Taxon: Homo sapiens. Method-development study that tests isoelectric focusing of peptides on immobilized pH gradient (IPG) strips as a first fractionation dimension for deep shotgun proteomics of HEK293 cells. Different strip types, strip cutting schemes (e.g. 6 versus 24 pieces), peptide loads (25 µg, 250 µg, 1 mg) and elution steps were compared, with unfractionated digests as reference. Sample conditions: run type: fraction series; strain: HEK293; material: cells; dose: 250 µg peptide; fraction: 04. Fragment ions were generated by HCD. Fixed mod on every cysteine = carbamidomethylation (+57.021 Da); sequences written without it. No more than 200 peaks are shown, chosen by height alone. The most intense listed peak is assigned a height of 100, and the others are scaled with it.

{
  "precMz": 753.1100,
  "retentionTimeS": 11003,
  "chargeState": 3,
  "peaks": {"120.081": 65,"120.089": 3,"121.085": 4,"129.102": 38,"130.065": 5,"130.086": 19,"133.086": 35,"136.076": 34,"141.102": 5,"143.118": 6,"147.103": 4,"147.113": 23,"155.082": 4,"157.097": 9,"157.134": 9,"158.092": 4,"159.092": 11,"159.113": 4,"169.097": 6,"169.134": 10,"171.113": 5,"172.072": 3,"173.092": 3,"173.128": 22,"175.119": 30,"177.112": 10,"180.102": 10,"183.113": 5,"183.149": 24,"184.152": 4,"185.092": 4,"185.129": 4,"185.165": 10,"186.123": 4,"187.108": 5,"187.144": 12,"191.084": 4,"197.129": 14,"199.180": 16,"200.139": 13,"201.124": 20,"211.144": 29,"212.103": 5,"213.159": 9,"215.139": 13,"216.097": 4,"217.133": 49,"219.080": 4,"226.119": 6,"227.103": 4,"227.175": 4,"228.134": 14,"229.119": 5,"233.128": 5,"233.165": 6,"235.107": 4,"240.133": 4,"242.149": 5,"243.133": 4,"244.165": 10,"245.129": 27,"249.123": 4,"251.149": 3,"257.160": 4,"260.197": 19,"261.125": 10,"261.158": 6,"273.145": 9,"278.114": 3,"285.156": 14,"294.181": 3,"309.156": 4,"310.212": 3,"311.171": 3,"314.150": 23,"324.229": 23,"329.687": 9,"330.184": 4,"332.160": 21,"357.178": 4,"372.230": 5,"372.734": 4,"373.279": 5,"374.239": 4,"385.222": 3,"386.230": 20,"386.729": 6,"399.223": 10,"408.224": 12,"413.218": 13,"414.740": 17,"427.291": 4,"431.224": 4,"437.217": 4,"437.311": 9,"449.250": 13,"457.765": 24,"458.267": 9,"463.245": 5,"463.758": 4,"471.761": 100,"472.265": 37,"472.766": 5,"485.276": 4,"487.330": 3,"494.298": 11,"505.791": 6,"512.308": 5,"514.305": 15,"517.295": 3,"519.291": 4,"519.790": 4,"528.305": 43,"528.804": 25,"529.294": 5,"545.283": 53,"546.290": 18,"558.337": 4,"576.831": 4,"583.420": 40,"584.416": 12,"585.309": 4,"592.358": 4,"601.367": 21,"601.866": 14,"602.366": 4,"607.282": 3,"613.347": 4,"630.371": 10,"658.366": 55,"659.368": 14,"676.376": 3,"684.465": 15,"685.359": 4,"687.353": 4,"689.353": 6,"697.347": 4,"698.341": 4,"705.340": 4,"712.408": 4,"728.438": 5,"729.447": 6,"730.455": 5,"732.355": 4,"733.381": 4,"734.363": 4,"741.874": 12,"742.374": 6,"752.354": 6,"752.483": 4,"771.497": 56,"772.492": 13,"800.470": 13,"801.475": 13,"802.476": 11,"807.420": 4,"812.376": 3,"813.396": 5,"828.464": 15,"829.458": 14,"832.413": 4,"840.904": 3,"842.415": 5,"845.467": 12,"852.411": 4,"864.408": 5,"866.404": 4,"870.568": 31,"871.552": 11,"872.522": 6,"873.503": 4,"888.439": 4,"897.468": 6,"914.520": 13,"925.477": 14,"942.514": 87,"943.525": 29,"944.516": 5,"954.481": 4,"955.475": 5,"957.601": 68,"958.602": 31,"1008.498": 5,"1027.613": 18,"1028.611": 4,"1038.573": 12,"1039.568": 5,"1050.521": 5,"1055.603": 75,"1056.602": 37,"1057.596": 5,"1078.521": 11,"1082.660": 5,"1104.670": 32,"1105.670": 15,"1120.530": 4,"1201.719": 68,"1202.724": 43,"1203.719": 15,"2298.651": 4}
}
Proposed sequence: PPNVHIIGNLPFSVSTPLIIK picked at isotope +1 - 0.90
Modified residues: none; Chemical formula: C107H174N26O27; Monoisotopic mass: 2255.3042 Da; Cleavages seen: 17 of 20; Neutral mass: 2256.308 Da (M+1 peak); Order taken from the database: P1-N3, P17-L18
Annotated peaks:
y1 +K	147.113
y2 +I	260.197
y3 +I	373.279
y3++	187.144
y5 +PL	583.420
y6 +T	684.465
y7 +S	771.497
y8 +V	870.568
y9 +S	957.601
y10 +F	1104.670
y11 +P	1201.719
y11++	601.367
b3 +PPN	309.156
b4 +V	408.224
b5 +H	545.283
b5++	273.145
b6 +I	658.366
b6++	329.687
b7++ +I	386.230
b8 +G	828.464
b8++	414.740
b9 +N	942.514
b9++	471.761
b10 +L	1055.603
b10++	528.305
b11++ +P	576.831
y1-H2O	129.102
y1-NH3	130.086
y11-H2O++	592.358
b9-NH3++	463.245
b10-NH3	1038.573
a6	630.371
a9	914.520
internal IG-CO	143.118
internal SV-CO	159.113
internal SV-H2O	169.097
internal IG	171.113
internal GN	172.072
internal LP-CO	183.149
internal SV	187.108
internal II-CO	199.180
internal NL-CO	200.139
internal LP	211.144
internal PN	212.103
internal PF-CO	217.133
internal II	227.175
internal NL	228.134
internal FS	235.107
internal PF	245.129
internal HI	251.149
internal IGN	285.156
internal PNV	311.171
internal PFS-H2O	314.150
internal PLI	324.229
internal PFS	332.160
internal STPL	399.223
internal PLII	437.311
F immonium	120.081
F immonium M+1	121.085
internal LP-CO M+1	184.152
b7++ M+1	386.729
b9++ M+1	472.265
b9++ M+2	472.766
b10++ M+1	528.804
b5 M+1	546.290
y11++ M+1	601.866
y11++ M+2	602.366
b6 M+1	659.368
b9 M+1	943.525
y9 M+1	958.602
b10-NH3 M+1	1039.568
b10 M+1	1056.602
b10 M+2	1057.596
y10 M+1	1105.670
y11 M+1	1202.724
y11 M+2	1203.719